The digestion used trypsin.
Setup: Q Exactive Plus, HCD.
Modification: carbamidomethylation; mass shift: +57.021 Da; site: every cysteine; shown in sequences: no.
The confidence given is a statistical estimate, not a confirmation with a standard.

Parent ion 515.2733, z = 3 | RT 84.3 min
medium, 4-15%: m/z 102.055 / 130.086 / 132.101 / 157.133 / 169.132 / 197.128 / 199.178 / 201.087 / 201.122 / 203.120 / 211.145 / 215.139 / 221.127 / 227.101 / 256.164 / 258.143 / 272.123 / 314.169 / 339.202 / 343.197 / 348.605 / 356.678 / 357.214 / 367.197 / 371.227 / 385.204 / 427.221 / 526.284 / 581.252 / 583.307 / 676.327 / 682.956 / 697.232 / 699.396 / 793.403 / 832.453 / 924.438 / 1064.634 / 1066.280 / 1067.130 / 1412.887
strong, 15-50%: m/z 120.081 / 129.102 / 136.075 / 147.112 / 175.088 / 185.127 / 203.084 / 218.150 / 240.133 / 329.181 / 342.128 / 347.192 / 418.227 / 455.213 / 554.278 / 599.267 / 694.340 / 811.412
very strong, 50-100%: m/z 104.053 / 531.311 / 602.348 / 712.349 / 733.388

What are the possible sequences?
EKPEDLVMALAEAK, high

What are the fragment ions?
y6 = 602.348, y7 = 733.388, Imm-M = 104.053, b6 = 712.349, y5 = 531.311, y4 = 418.227, y2 = 218.150, int(PEDL) = 455.213, int(PED) = 342.128, y1-H2O = 129.102, b6-H2O = 694.340, b7 = 811.412, b5 = 599.267, y1 = 147.112, y3-H2O = 329.181, b2-H2O = 240.133, int(MA) = 203.084, int(PEDLV) = 554.278, int(MA-CO) = 175.088, y3 = 347.192, int(AL) = 185.127, int(AE) = 201.087, y1-NH3 = 130.086, b5-H2O = 581.252, b7-H2O = 793.403, b2 = 258.143, y8 = 832.453, int(AL-CO) = 157.133, y2-NH3 = 201.122, int(ALAE) = 385.204, int(ALA) = 256.164, int(AEA) = 272.123, y7++ = 367.197, int(PE) = 227.101, b6++ = 356.678, a1 = 102.055, b8-H2O = 924.438, int(LAE) = 314.169